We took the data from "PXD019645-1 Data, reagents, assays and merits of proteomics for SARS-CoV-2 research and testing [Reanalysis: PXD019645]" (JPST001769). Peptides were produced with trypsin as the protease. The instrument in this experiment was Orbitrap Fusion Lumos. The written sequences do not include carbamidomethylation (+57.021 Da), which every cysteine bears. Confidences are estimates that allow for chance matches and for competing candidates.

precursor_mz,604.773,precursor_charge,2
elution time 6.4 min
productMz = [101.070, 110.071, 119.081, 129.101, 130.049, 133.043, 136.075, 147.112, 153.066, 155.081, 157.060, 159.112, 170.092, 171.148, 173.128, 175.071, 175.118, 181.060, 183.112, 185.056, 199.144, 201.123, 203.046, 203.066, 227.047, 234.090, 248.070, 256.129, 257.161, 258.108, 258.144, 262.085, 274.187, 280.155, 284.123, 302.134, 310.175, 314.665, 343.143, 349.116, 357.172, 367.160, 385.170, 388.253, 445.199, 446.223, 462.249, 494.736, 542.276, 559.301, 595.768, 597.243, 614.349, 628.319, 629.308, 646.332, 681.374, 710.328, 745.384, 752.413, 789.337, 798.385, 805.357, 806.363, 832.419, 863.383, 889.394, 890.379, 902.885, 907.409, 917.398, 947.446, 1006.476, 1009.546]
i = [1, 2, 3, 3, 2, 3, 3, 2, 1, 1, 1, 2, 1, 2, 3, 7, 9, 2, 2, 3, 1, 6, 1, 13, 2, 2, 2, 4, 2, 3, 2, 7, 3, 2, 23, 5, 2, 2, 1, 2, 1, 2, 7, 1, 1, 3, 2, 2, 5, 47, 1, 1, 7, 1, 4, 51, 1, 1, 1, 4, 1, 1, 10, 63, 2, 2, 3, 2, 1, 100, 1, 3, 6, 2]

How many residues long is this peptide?
Residue count: 11.

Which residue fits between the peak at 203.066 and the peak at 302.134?
The gap comes to 99.068. The residue that fits is valine (V), residue mass 99.068.

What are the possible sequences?
DSVTCSPGMVR 99%

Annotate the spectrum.
175.118 y1+
274.187 y2+
462.249 y4+
559.301 y5+
280.155 y5++
646.332 y6+
806.363 y7+
907.409 y8+
1006.476 y9+
203.066 b2+
302.134 b3+
257.161 y2-NH3+
542.276 y5-NH3+
628.319 y6-H2O+
629.308 y6-NH3+
314.665 y6-H2O++
789.337 y7-NH3+
889.394 y8-H2O+
890.379 y8-NH3+
445.199 y8-H2O++
494.736 y9-H2O++
185.056 b2-H2O+
284.123 b3-H2O+
385.170 b4-H2O+
175.071 a2+
595.768 p-H2O++
155.081 internal-PG
173.128 internal-VT-CO
183.112 internal-VT-H2O
201.123 internal-VT
234.090 internal-TC-CO
248.070 internal-CS
262.085 internal-TC
349.116 internal-TCS
133.043 imm(C(cam))

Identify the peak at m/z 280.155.
m/z 280.155 is due to y5++, that is, the last 5 residues (PGMVR), charge 2+.

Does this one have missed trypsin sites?
It has none.

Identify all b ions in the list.
b2 and b3.

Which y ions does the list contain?
y1, y2, y4, y5, y6, y7, y8 and y9.